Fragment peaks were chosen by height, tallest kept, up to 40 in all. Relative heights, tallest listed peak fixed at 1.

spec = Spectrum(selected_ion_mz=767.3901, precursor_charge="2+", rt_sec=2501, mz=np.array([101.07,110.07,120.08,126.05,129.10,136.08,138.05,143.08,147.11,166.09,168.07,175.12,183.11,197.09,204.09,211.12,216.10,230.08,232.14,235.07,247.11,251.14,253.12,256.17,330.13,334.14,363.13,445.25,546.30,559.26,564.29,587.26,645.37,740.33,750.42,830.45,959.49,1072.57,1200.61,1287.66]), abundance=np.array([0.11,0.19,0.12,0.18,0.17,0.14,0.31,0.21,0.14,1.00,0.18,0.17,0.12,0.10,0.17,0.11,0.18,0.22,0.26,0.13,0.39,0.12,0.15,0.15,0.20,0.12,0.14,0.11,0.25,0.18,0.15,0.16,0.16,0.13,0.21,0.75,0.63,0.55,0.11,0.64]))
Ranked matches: {"VM[Oxidation]SQLEGQVTNVGR": "very strong, 99%"}
Modified residues: oxidation on M2
Precursor error: +2.6 ppm
Backbone bonds with an ion: 10 of 13
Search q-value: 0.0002
Organism: Drosophila melanogaster
Explained peaks: {"y1": 175.12, "y2": 232.14, "y4": 445.25, "y5": 546.30, "y6": 645.37, "y8": 830.45, "y9": 959.49, "y10": 1072.57, "y12": 1287.66, "b2": 247.11, "b3": 334.14, "b2-CH4SO": 183.11, "internal SQ": 216.10, "internal M[Oxidation]S": 235.07, "internal M[Oxidation]SQ": 363.13, "imm Q": 101.07}

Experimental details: organism=Drosophila melanogaster. Proteins were proteolysed with trypsin. Instrument = Q Exactive; fragmentation = HCD.